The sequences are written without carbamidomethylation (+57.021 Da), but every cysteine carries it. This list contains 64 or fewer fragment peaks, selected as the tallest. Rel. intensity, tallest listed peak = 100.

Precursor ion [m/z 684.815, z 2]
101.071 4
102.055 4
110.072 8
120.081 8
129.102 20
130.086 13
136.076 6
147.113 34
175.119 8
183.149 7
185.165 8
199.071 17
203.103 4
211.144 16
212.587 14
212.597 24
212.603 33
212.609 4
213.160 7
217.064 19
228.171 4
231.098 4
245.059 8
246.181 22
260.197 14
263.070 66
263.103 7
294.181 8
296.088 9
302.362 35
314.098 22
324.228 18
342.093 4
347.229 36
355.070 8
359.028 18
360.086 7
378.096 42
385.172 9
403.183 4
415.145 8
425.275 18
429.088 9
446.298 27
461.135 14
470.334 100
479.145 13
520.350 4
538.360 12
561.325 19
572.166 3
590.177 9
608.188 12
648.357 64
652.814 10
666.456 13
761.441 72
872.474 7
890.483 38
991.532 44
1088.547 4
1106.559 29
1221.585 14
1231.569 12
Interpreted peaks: y1 +K 147.113, y2 +V 246.181, y3 +T 347.229, y4 +V 446.298, y5 +D 561.325, y6 +S 648.357, y7 +L 761.441, y8 +Q(+0.98) 890.483, y9 +T 991.532, y10 +D 1106.559, y11 +D 1221.585, b2 +M(+15.99)D 263.070, b3 +D 378.096, b4 +T 479.145, b5 +Q(+0.98) 608.188, y1-H2O 129.102, y1-NH3 130.086, y2-H2O 228.171, y8-H2O 872.474, y10-H2O 1088.547, b2-CH4SO 199.071, b2-H2O 245.059, b3-CH4SO 314.098, b3-H2O 360.086, b4-CH4SO 415.145, b4-H2O 461.135, b5-H2O 590.177, parent-CH4SO++ 652.814, int(TQ(+0.98)-CO) 203.103, int(TQ(+0.98)) 231.098, int(SDVT) 403.183
Candidate: M(+15.99)DDTQ(+0.98)LSDVTVK (confidence 99%)
Formula: C55H93N13O25S
Explained intensity: 59%
Cleavages seen: 11 of 11
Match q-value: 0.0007
Precursor neutral mass: 1367.615 Da
Order not fixed by the main ion series: none

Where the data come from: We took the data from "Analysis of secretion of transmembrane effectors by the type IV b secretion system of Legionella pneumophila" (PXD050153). Species sampled: Legionella pneumophila. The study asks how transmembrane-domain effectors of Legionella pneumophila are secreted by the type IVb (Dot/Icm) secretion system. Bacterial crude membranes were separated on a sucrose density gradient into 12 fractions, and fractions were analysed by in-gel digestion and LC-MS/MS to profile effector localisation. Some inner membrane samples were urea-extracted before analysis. Proteolysis was carried out with trypsin. Acquired on Q Exactive with HCD.